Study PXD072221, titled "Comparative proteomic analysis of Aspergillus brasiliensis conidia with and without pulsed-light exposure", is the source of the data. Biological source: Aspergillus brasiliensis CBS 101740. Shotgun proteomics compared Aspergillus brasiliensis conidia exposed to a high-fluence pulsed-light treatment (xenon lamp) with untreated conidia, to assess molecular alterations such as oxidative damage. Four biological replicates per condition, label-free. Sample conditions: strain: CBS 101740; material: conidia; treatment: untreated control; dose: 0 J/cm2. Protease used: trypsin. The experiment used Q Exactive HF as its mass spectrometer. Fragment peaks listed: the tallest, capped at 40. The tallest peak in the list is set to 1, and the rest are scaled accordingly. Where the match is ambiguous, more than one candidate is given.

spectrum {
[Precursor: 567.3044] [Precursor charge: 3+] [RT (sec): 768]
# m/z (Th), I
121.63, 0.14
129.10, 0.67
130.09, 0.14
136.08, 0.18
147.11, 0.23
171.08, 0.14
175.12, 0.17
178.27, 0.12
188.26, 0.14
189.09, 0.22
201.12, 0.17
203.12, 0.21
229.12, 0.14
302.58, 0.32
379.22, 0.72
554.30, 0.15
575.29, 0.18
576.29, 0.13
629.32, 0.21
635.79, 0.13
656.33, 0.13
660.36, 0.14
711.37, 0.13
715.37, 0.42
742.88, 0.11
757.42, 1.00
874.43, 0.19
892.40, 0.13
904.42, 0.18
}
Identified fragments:
ion	m/z
y1-18	129.10
y1-17	130.09
y1	147.11
b2-18	171.08
b2	189.09
internal TV	201.12
internal LD	229.12
y6^2	379.22
b11-18^2	576.29
y5	660.36
b7	715.37
y6	757.42
Best candidate: STVKGQNLDPEEVRK
Chance of being right: 0.90
Could also be: nothing close
PTMs: none
Theoretical neutral mass: 1698.8901 Da
Matched intensity: 59%
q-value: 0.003
Protein match: Xylulose 5-phosphate/Fructose 6-phosphate phosphoketolase N-terminal domain-containing protein (ASPBRDRAFT_137379, A0A1L9U589)
Organism: Aspergillus brasiliensis
Residues whose order the peaks leave open: S1-T2, V3-N7, L8-D9, E11-R14